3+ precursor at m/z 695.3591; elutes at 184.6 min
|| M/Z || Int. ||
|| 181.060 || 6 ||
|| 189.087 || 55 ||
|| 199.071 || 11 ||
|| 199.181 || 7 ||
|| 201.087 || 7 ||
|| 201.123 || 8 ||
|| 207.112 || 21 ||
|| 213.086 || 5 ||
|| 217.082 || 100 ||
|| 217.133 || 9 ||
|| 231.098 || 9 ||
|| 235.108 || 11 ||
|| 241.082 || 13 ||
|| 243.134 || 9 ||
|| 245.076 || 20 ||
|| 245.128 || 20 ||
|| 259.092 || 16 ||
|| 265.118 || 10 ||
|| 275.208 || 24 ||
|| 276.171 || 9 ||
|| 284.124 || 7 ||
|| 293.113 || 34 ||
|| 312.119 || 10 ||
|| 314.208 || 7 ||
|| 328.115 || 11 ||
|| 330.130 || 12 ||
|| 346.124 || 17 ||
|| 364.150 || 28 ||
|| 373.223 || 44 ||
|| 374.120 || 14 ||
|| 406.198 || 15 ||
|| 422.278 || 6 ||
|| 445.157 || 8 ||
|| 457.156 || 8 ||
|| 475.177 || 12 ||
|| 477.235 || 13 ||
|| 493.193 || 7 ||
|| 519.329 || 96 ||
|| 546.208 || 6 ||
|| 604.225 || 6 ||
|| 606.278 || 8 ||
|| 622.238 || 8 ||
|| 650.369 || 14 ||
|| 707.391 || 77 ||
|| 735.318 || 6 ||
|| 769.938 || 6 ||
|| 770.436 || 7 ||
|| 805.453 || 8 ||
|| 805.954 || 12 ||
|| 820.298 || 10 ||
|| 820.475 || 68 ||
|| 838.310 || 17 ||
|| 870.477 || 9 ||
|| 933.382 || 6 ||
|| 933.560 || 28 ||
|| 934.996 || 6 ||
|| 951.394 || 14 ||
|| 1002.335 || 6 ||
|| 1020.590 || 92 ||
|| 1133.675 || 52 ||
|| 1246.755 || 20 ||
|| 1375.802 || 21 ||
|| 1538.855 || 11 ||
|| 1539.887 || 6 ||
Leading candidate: TDEEAYELLSLLGMPFKK
Conf.: confident, 99%
Modified residues: none
Formula: C95H150N20O30S
Bonds covered: 15 of 17
Source protein: Large ribosomal subunit protein uL5 (rplE, Q8KAI4)
Position in protein: 163-180
Precursor neutral mass: 2083.055 Da
Annotation: b2 at 217.082; y4 at 519.329; y9 at 1020.590; y6 at 707.391; y7 at 820.475; a2 at 189.087; y10 at 1133.675; PFK internal at 373.223; YE internal at 293.113; EAY internal at 364.150; y8 at 933.560; y2 at 275.208; y12 at 1375.802; AY-CO internal at 207.112; DE internal at 245.076; y11 at 1246.755; PF internal at 245.128; b7 at 838.310; b3 at 346.124; EE internal at 259.092; YEL internal at 406.198; y5 at 650.369; b8 at 951.394; DEE internal at 374.120; EE-H2O internal at 241.082; AYEL internal at 477.235; EEA internal at 330.130; y14++ M+1 at 805.954; AY internal at 235.108; b2-H2O at 199.071; b3-H2O at 328.115; y13 at 1538.855; b7-H2O at 820.298; YE-CO internal at 265.118; EEA-H2O internal at 312.119; EE-CO internal at 231.098; FK internal at 276.171; PF-CO internal at 217.133; EL internal at 243.134; b4-H2O at 457.156; DEEA internal at 445.157; LS internal at 201.123; y14++ at 805.453; EEAY internal at 493.193; y13++ M+1 at 770.436; EA internal at 201.087; LLS internal at 314.208; y3 at 422.278; y13++ at 769.938; b8-H2O at 933.382; b5 at 546.208

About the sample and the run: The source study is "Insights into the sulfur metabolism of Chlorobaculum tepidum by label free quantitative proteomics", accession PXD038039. The origin of the sample is Chlorobaculum tepidum TLS. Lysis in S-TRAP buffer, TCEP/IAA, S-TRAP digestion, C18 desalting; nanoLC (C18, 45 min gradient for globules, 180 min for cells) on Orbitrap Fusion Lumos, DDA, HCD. Sample details: material: whole cell lysate; time: 40 hours post incubation. Digested with trypsin. Fragmentation mode: HCD.